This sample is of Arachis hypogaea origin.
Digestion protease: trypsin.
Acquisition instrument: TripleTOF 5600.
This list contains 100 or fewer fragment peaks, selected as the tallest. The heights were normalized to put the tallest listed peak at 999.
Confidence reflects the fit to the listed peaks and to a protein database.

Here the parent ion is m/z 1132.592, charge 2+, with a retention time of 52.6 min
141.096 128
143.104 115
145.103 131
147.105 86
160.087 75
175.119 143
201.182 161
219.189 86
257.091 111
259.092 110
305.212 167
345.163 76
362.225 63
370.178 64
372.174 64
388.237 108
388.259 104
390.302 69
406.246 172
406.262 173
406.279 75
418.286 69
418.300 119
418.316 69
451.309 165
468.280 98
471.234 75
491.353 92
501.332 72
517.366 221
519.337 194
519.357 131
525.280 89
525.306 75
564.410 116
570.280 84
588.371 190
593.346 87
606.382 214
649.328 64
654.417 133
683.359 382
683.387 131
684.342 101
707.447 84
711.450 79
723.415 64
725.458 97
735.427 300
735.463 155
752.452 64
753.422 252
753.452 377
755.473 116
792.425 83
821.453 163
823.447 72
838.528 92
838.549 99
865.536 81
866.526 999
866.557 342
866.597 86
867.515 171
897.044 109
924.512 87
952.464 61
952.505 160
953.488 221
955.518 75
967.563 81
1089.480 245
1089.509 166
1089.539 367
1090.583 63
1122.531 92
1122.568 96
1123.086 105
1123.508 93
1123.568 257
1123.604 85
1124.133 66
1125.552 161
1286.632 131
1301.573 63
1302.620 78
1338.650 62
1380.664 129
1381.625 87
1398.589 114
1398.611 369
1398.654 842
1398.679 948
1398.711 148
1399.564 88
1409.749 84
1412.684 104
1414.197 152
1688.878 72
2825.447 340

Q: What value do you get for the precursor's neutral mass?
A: Using (m/z − 1.00728) × 2, the mass is 2263.169 Da.

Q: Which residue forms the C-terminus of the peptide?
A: Arginine [R].

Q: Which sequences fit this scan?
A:
1) [iTRAQ8plex]-TISFIPPDGSFDLMTYR | 0.99

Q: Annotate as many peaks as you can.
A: 175.119 (y1), 570.280 (y4), 683.359 (y5), 1089.509 (y9), 1301.573 (y11), 1398.654 (y12), 406.262 (b1), 519.337 (b2), 606.382 (b3), 753.452 (b4), 866.526 (b5), 1381.625 (y12-NH3), 501.332 (b2-H2O), 588.371 (b3-H2O), 735.427 (b4-H2O), 491.353 (a2), 725.458 (a4), 1123.568 (precursor-H2O 2+), 305.212 (intact tag)

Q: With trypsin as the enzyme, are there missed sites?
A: No, none.

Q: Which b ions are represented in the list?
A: b1, b2, b3, b4 and b5.

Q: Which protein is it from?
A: MHD domain-containing protein (Ahy_A03g011140, A0A445DPR4), residues 294 to 310; the same sequence is also encoded elsewhere (other genes: 1).

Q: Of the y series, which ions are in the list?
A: y1, y4, y5, y9, y11 and y12.